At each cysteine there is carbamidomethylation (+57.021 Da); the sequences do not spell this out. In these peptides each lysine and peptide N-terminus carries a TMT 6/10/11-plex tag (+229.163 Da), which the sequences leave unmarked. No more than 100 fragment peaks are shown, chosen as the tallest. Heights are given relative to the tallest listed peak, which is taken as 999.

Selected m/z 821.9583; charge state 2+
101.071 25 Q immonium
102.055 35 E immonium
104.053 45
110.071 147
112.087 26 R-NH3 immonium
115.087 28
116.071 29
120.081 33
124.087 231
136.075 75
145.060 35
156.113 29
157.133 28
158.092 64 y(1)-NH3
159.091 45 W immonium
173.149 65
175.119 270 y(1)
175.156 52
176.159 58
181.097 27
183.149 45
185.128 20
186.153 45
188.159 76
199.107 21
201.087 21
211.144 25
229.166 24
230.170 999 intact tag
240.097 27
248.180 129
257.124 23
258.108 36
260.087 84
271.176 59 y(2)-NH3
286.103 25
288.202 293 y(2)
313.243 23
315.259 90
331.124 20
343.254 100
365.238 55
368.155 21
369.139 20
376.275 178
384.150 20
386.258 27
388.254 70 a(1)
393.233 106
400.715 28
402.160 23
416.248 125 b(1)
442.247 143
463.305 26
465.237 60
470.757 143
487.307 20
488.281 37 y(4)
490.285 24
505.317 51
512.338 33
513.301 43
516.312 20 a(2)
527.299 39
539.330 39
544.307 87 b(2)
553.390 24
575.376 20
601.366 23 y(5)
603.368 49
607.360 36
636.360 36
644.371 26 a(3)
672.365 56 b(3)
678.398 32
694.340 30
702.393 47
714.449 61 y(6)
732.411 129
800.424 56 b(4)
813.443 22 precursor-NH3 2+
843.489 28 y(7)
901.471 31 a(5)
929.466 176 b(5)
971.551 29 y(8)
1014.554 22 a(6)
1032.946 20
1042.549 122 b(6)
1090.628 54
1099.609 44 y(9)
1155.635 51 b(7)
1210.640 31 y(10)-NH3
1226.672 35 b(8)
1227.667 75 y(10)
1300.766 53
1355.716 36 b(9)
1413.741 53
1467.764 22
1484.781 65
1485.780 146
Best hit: WQQQELIAELR
P(correct): 99%
Mods: only the fixed ones; Monoisotopic mass: 1641.9041 Da; Intensity explained: 46%; Bond coverage: 10 of 10; Source protein: Formin-like protein 3 (Fmnl3, Q6ZPF4); Protein's organism: Mus musculus; Neutral mass: 1641.902 Da; Residues whose order the peaks leave open: none

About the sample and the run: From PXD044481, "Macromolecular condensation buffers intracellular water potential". The sample was obtained from Mus musculus. Conditions of this sample: material: primary lung fibroblasts; tmt channels: control, hypoosmotic, hyperosmotic, low temperature, high temperature (duplicates) mixed in one run. Digestion of the proteins employed trypsin. Data were collected with HCD fragmentation on Q Exactive.